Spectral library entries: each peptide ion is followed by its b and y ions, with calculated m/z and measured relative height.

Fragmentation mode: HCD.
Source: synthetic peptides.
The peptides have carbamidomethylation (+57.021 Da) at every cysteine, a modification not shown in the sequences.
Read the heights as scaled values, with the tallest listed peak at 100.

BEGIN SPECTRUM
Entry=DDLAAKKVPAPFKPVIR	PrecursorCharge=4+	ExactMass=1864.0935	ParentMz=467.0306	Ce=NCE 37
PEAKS
(175.119 23) = y1
(231.061 20) = b2
(242.666 21) = y4++
(288.203 11) = y2
(306.713 3) = y5++
(342.215 2) = y9+++
(344.145 12) = b3
(380.247 2) = y6++
(387.271 12) = y3
(415.182 8) = b4
(428.774 59) = y7++
(464.292 14) = y8++
(484.324 100) = y4
(486.219 3) = b5
(507.992 5) = y14+++
(512.819 16) = y9++
(545.687 2) = y15+++
(562.353 6) = y10++
(584.029 2) = y16+++
(612.419 24) = y5
(626.400 4) = y11++
(742.409 5) = b7
(759.488 20) = y6
(841.478 4) = b8
(856.540 35) = y7
(927.577 4) = y8
(1024.630 9) = y9
END SPECTRUM

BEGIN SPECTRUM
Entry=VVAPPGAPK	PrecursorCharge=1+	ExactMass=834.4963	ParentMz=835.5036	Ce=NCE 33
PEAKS
(199.144 5) = b2
(244.166 14) = y2
(270.181 5) = b3
(315.203 2) = y3
(367.234 3) = b4
(372.224 3) = y4
(469.277 19) = y5
(521.308 6) = b6
(566.330 100) = y6
(592.345 22) = b7
(637.367 18) = y7
(736.435 1) = y8
END SPECTRUM

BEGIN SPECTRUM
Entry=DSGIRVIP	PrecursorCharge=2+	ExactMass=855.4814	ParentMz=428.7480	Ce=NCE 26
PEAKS
(116.071 100) = y1
(203.066 11) = b2
(229.155 3) = y2
(260.088 1) = b3
(265.140 5) = b5++
(314.674 12) = b6++
(371.216 2) = b7++
(373.172 1) = b4
(484.324 6) = y4
(529.273 14) = b5
(597.408 4) = y5
(628.341 56) = b6
(654.430 34) = y6
(741.425 93) = b7
END SPECTRUM

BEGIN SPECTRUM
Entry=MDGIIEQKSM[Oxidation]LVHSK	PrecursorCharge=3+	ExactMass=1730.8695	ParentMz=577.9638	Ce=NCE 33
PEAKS
(147.113 21) = y1
(234.145 33) = y2
(247.075 64) = b2
(304.096 92) = b3
(371.204 39) = y3
(409.215 3) = y7++
(417.180 15) = b4
(470.272 17) = y4
(473.263 11) = y8++
(537.292 16) = y9++
(583.356 12) = y5
(601.814 40) = y10++
(658.356 100) = y11++
(714.898 13) = y12++
(730.392 7) = y6
(743.408 57) = y13++
(787.365 3) = b7
(800.922 55) = y14++
(817.424 37) = y7
(945.519 27) = y8
(1073.577 14) = y9
(1202.620 14) = y10
(1315.704 3) = y11
END SPECTRUM